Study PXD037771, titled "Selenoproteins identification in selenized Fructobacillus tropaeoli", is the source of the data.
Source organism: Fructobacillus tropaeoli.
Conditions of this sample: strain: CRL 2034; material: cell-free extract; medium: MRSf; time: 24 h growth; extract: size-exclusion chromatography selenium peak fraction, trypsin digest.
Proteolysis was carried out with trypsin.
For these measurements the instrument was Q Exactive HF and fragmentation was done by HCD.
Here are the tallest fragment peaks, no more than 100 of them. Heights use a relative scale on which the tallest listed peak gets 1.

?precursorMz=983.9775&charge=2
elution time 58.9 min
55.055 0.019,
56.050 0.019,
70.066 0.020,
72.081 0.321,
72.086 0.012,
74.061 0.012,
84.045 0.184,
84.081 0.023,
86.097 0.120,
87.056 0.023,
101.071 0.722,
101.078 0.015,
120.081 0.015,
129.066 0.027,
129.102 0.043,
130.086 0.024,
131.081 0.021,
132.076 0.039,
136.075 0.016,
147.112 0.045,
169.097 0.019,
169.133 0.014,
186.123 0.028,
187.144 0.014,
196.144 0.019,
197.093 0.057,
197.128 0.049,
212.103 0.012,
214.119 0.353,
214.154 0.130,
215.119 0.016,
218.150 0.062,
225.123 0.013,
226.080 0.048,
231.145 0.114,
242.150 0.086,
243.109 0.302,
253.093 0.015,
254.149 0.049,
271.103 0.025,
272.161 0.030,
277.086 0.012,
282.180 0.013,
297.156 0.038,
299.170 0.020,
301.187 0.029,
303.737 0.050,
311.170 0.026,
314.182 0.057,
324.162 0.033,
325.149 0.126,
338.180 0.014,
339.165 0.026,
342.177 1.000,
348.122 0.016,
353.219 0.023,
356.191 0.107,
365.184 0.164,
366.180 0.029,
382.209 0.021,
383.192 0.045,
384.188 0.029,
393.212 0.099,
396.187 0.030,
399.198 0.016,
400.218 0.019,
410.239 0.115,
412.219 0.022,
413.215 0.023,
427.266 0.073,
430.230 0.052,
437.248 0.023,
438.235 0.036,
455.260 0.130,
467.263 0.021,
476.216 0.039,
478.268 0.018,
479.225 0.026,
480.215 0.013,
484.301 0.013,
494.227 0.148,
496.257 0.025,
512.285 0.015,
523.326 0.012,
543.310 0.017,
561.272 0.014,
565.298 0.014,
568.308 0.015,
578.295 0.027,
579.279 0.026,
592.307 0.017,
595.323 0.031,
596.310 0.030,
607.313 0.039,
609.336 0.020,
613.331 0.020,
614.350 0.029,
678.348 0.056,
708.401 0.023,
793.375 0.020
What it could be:
#1 VNQIGTLSETMDAIEM[Oxidation]AK [99%]
Mods: oxidation on M16
Chemical formula: C81H139N21O31S2
Precursor mass error: +0.9 ppm
Intensity explained: 77%
Bond coverage: 12 of 17
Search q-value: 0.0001
Protein: Enolase (eno, A0A3F3HFR4)
Organism: Fructobacillus tropaeoli
Measured neutral mass: 1965.940 Da
Labelled peaks:
* 147.112 = y(1) +K
* 218.150 = y(2) +A
* 365.184 = y(3) +M[Oxidation]
* 494.227 = y(4) +E
* 607.313 = y(5) +I
* 678.348 = y(6) +A
* 793.375 = y(7) +D
* 214.119 = b(2) +VN
* 342.177 = b(3) +Q
* 455.260 = b(4) +I
* 512.285 = b(5) +G
* 613.331 = b(6) +T
* 129.102 = y(1)-H2O
* 130.086 = y(1)-NH3
* 301.187 = y(3)-CH4SO
* 430.230 = y(4)-CH4SO
* 476.216 = y(4)-H2O
* 543.310 = y(5)-CH4SO
* 614.350 = y(6)-CH4SO
* 197.093 = b(2)-NH3
* 324.162 = b(3)-H2O
* 325.149 = b(3)-NH3
* 437.248 = b(4)-H2O
* 438.235 = b(4)-NH3
* 595.323 = b(6)-H2O
* 708.401 = b(7)-H2O
* 186.123 = a(2)
* 314.182 = a(3)
* 427.266 = a(4)
* 214.154 = QI-CO internal
* 242.150 = QI internal
* 243.109 = NQ internal
* 254.149 = IGT-H2O internal
* 272.161 = IGT internal
* 277.086 = EM[Oxidation] internal
* 299.170 = QIG internal
* 348.122 = TMD internal
* 356.191 = NQI internal
* 400.218 = QIGT internal
* 413.215 = NQIG internal
* 72.081 = imm V
* 74.061 = imm T
* 84.045 = imm E-H2O
* 84.081 = imm K-NH3
* 86.097 = imm L/I
* 87.056 = imm N
* 101.071 = imm Q